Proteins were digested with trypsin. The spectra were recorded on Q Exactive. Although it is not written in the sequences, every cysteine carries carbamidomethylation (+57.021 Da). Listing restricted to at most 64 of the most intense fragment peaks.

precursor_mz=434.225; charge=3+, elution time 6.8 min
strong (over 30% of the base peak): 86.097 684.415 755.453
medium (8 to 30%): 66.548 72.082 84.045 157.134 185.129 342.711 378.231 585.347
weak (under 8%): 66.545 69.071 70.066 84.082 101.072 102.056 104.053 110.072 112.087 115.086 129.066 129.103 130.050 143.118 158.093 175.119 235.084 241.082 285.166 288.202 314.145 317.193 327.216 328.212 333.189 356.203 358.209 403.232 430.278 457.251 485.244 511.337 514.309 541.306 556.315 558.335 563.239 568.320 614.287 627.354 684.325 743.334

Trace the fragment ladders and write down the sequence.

Charge 3+ and m/z 434.225 put the neutral mass of the precursor at 1299.653 Da.

y series, read from the C-terminus, beginning at water plus a proton (19.018):
y1 175.119: +156.101 = R
y3 317.193: +142.074 = a mass that would fit A + A
y4 430.278: +113.085 = L/I
y5 558.335: +128.057 = Q
Gap between the last y ion and the whole peptide (MH+): 742.33 = a gap that this step does not resolve

b ions: N-terminus first, starting mass one proton (1.007):
b2 285.166: +284.159 = possibly Q + R
b3 356.203: +71.037 = A
b4 485.244: +129.041 = E
b5 614.287: +129.043 = E
b6 743.334: +129.047 = E

Together the steps give {284.159}AEEEQL{142.074}R, with each open stretch written as its mass. L is written for L/I.

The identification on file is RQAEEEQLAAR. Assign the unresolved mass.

284.159 Da is RQ, whose residues add up to 284.160.
142.074 Da is AA, whose residues add up to 142.074.
Its calculated mass is 1299.653 Da, and the precursor gives 1299.653.

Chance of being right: 99%
Ions assigned: immonium L/I = 86.097 | immonium E-H2O = 84.045 | y1 = 175.119 | immonium E = 102.056 | y3 = 317.193 | y4 = 430.278 | a4 = 457.251 | b4 = 485.244 | y5 = 558.335 | b5 = 614.287 | immonium Q = 101.072 | immonium R-NH3 = 112.087 | b2 = 285.166 | b3 = 356.203 | b6 = 743.334 | a3 = 328.212 | y1-NH3 = 158.093 | y5-NH3 = 541.306
Probably mixed in: IAVARPGGK (2+, m/z 434.77): b2 = 185.129 | y4 = 358.209 | b5 = 511.337 | y5 = 514.309 | y6 = 585.347 | y7 = 684.415 | y8 = 755.453